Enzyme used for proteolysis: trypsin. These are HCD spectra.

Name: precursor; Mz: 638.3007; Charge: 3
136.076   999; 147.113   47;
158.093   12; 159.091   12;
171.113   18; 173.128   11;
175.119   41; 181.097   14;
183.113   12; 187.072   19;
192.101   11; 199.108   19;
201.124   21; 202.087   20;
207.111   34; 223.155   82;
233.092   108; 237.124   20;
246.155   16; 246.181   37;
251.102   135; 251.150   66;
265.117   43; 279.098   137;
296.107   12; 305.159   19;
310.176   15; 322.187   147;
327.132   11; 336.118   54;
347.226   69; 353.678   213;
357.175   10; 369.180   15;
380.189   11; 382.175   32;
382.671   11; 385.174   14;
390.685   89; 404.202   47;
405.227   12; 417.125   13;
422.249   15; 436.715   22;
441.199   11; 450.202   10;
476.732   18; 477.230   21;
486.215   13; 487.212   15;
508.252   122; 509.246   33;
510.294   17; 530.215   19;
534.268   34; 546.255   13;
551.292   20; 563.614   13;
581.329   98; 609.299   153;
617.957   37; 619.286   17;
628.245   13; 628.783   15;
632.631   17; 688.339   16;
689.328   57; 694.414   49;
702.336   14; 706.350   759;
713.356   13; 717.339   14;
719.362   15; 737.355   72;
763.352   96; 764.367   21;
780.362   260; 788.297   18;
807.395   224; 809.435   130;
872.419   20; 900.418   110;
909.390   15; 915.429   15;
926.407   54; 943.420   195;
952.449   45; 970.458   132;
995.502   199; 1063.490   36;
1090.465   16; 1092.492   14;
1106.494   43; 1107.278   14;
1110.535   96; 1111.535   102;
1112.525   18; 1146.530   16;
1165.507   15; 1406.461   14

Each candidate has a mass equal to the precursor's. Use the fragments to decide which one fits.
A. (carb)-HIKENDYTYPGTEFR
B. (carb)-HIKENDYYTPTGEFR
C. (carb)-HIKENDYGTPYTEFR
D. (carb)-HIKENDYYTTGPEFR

Answer: B
Matched b and y ions stand at 12 for A, 15 for B, 8 for C and 13 for D.

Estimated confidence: 0.95
Annotation:
  136.076 Imm-Y
  706.350 y6
  780.362 b6
  807.395 y7
  353.678 y6^2
  943.420 b7
  609.299 y5
  322.187 y2
  279.098 int. DY
  251.102 int. DY-28
  970.458 y8
  508.252 y4
  390.685 b6^2
  689.328 y6-17
  926.407 b7-17
  404.202 y7^2
  952.449 y8-18
  265.117 int. YT
  1106.494 b8
  175.119 y1
  534.268 b4-17
  382.175 b6-17^2
  477.230 y8-18^2+i
  237.124 int. YT-28
  551.292 b4
  187.072 int. GE
  199.108 int. TP
  171.113 int. TP-28
  476.732 y8-18^2
  688.339 y6-18
  487.212 int. KEND
  915.429 a7
  422.249 b3
  181.097 int. TP-18
  385.174 int. PTGE
  158.093 y1-17
  405.227 b3-17
  327.132 int. YY
  357.175 int. TPTG